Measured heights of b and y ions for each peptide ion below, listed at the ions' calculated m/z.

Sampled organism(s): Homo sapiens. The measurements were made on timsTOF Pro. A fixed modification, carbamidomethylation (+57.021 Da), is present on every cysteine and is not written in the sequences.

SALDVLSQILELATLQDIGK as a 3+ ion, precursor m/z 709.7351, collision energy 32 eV
317.218	767	y3+
479.782	999	y9++
560.304	284	y5+
673.388	155	y6+
774.436	709	y7+
845.473	651	y8+
927.515	58	b9+
958.557	335	y9+
1087.599	516	y10+
1169.641	522	b11+
1200.683	322	y11+

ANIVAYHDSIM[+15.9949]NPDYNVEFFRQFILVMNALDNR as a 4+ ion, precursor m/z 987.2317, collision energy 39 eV
299.171	999	b3+
398.240	900	b4+
404.189	500	y3+
469.277	552	b5+
517.273	460	y4+
523.277	381	y9++
542.775	808	b10++
588.310	493	y5+
616.292	749	b11++
702.353	66	y6+
779.354	841	b14++
833.393	868	y7+
860.885	348	b15++
932.462	276	y8+
967.441	611	b17++
1045.546	138	y9+
1056.557	769	y17++
1084.542	756	b10+
1158.630	519	y10+
1231.578	204	b11+

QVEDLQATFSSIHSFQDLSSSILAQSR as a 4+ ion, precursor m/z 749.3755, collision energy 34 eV
228.134	568	b2+
357.177	464	b3+
390.210	438	y3+
461.247	999	y4+
472.204	771	b4+
531.301	470	y10++
574.331	744	y5+
585.288	255	b5+
687.415	542	y6+
713.346	633	b6+
774.447	242	y7+
784.384	575	b7+
838.424	653	y15++
861.479	718	y8+
885.431	327	b8+
909.936	242	b16++
948.511	307	y9+
967.450	424	b17++
981.998	248	y18++
1023.992	307	b18++
1061.595	242	y10+

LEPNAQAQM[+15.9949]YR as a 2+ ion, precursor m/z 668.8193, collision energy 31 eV
243.134	369	b2+
338.182	573	y2+
485.218	853	y3+
525.267	255	b5+
613.276	999	y4+
653.325	541	b6+
684.313	853	y5+
812.372	623	y6+
852.421	210	b8+
883.409	445	y7+
997.452	579	y8+
999.456	528	b9+
1094.505	305	y9+

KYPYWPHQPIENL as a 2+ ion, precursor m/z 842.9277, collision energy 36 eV
292.166	368	b2+
375.187	391	y3+
585.324	999	y5+
713.383	64	y6+
738.361	561	b5+
835.414	573	b6+
850.442	298	y7+
947.495	567	y8+
972.473	689	b7+
1100.531	129	b8+
1133.574	275	y9+
1296.637	432	y10+
1393.690	304	y11+

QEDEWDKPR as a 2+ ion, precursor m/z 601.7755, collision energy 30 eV
272.172	999	y2+
400.267	695	y3+
502.178	514	b4+
515.294	485	y4+
701.373	923	y5+
803.284	504	b6+
830.416	666	y6+
945.442	875	y7+
1074.485	875	y8+

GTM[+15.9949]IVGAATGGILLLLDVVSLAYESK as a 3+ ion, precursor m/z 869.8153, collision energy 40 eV
234.145	358	y2+
306.112	344	b3+
363.187	451	y3+
419.196	491	b4+
518.264	999	b5+
526.251	214	y4+
575.286	391	b6+
597.288	351	y5+
646.323	381	b7+
710.372	261	y6+
717.360	267	b8+
781.956	257	y14++
797.404	401	y7+
818.408	368	b9+
896.472	77	y8+
932.451	74	b11+
995.541	164	y9+
1045.535	267	b12+
1110.568	137	y10+
1158.619	271	b13+
1223.652	344	y11+
1271.703	271	b14+

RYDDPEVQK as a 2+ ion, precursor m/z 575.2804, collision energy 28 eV
275.171	437	y2+
320.172	437	b2+
374.240	482	y3+
435.199	354	b3+
550.226	160	b4+
600.335	999	y5+
647.278	364	b5+
715.362	77	y6+
776.321	204	b6+
875.389	153	b7+
993.452	255	y8+
1003.448	140	b8+

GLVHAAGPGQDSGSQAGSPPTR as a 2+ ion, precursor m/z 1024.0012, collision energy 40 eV
373.219	699	y3+
478.277	599	b5+
549.314	999	b6+
614.326	466	y6+
888.469	466	b10+

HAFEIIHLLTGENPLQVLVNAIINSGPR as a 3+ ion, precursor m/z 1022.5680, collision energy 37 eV
272.172	612	y2+
329.193	574	y3+
416.225	579	y4+
485.214	421	b4+
520.796	803	y10++
530.268	612	y5+
537.808	473	b9++
598.298	516	b5+
616.843	387	b11++
626.872	693	y12++
643.352	339	y6+
681.364	445	b12++
711.382	449	b6+
738.386	640	b13++
756.436	674	y7+
786.912	521	b14++
795.970	511	y15++
827.473	731	y8+
843.454	655	b15++
848.441	784	b7+
852.991	435	y16++
907.483	789	b16++
941.516	999	y9+
946.023	315	y18++
957.018	726	b17++
961.525	186	b8+
996.547	401	y19++
1013.560	229	b18++
1040.585	306	y10+
1053.089	215	y20++
1063.094	96	b19++
1074.609	196	b9+
1120.115	291	b20++
1153.669	296	y11+
1155.634	282	b21++
1175.657	655	b10+
1178.161	435	y22++
1212.176	731	b22++
1232.679	220	b11+
1252.737	182	y12+
1268.718	291	b23++
1291.245	416	y24++
1361.721	182	b12+
1380.796	244	y13+

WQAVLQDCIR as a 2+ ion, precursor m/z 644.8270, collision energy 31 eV
315.145	463	b2+
386.182	397	b3+
485.251	284	b4+
563.261	675	y4+
598.335	351	b5+
691.319	562	y5+
726.393	159	b6+
804.403	648	y6+
903.472	754	y7+
974.509	999	y8+
1102.567	562	y9+